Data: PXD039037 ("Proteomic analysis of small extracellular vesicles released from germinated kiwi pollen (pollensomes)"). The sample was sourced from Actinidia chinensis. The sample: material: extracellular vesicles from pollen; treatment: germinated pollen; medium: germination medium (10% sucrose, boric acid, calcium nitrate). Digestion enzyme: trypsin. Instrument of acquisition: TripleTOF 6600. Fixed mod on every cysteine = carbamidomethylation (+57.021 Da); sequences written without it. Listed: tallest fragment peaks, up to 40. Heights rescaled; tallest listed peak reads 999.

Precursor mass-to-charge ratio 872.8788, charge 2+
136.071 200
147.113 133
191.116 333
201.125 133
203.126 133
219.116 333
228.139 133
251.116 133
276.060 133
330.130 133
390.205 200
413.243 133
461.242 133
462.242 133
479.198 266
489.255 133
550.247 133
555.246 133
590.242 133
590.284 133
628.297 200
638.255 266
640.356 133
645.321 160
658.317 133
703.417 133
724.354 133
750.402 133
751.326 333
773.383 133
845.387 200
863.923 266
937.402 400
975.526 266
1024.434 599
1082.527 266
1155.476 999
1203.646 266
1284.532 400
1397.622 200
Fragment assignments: 147.113 is y1 +K | 638.255 is y5 | 751.326 is y6 +I | 937.402 is y7 +W | 1024.434 is y8 +S | 1155.476 is y9 +M | 1284.532 is y10 +E | 1397.622 is y11 +L | 219.116 is b2 +AF | 461.242 is b4 +EL | 590.284 is b5 +E | 191.116 is a2 | 390.205 is internal FEL
Possible identities:
#1 AFELEMSWICDESK	99%
Mods: only the fixed ones | Bond coverage: 9 of 13 | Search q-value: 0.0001 | Order taken from the database: A1-F2, C10-S13